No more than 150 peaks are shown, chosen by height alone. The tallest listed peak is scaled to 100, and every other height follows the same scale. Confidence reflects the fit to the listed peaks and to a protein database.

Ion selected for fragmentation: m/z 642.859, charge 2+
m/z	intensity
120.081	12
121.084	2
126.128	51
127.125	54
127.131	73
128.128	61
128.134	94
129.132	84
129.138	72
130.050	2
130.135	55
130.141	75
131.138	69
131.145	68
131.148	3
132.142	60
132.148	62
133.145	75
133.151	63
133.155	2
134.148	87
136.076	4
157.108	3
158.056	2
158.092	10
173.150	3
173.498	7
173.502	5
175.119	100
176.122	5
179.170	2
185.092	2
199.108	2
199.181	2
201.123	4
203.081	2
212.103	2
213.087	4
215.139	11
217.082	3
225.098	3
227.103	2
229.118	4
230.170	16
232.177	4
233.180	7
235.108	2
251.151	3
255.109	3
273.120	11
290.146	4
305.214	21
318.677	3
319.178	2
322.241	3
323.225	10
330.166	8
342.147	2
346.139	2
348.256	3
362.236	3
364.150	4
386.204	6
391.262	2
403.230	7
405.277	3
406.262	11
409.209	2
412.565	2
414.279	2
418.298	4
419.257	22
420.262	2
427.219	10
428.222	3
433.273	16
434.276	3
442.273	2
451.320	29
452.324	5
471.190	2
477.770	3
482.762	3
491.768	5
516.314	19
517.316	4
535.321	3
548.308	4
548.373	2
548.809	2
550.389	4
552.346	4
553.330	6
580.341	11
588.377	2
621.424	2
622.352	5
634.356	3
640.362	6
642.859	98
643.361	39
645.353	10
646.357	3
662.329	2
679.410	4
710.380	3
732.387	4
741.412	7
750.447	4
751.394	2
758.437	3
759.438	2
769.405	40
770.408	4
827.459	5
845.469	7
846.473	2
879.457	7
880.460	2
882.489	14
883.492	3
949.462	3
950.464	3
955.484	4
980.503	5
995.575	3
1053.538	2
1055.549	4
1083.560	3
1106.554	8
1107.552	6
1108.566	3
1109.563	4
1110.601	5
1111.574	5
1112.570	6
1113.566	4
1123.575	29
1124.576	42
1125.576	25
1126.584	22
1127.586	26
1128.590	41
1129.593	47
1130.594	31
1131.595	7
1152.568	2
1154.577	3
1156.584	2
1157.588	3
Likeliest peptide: [TMTpro]-TFSEILDR (confidence 99%)
Molecular formula: C51[13C]7H94N12[15N]2O18
Calculated mass: 1283.7046 Da
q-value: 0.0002
Protein match: Organic anion transporter 3 (Slc22a8, Q9R1U7)
Location: 2-9
Marked peaks: 175.119 y1 +R | 290.146 y2 +D | 403.230 y3 +L | 516.314 y4 +I | 645.353 y5 +E | 732.387 y6 +S | 879.457 y7 +F | 406.262 b1 +[TMTpro]-T | 553.330 b2 +F | 640.362 b3 +S | 769.405 b4 +E | 882.489 b5 +I | 995.575 b6 +L | 1110.601 b7 +D | 157.108 y1-H2O | 158.092 y1-NH3 | 273.120 y2-NH3 | 386.204 y3-NH3 | 535.321 b2-H2O | 622.352 b3-H2O | 751.394 b4-H2O | 741.412 a4 | 642.859 precursor 2+ | 330.166 internal SEI | 346.139 internal FSE-H2O | 364.150 internal FSE | 120.081 immonium F | 305.214 tag ion | 126.128 reporter ion | 127.125 reporter ion | 127.131 reporter ion | 128.128 reporter ion | 128.134 reporter ion | 129.132 reporter ion | 129.138 reporter ion | 130.135 reporter ion | 130.141 reporter ion | 131.138 reporter ion | 131.145 reporter ion | 131.148 reporter ion | 132.142 reporter ion | 132.148 reporter ion | 133.145 reporter ion | 133.151 reporter ion | 133.155 reporter ion | 134.148 reporter ion | 121.084 immonium F isotope | 176.122 y1 isotope | 517.316 y4 isotope | 643.361 precursor 2+ isotope | 646.357 y5 isotope | 770.408 b4 isotope | 880.460 y7 isotope | 883.492 b5 isotope

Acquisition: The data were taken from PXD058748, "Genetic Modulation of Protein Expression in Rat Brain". Source species: Rattus norvegicus. The sample: material: whole brain. The protein sample was treated with trypsin for digestion. MS instrument: Orbitrap Fusion | fragmentation: HCD.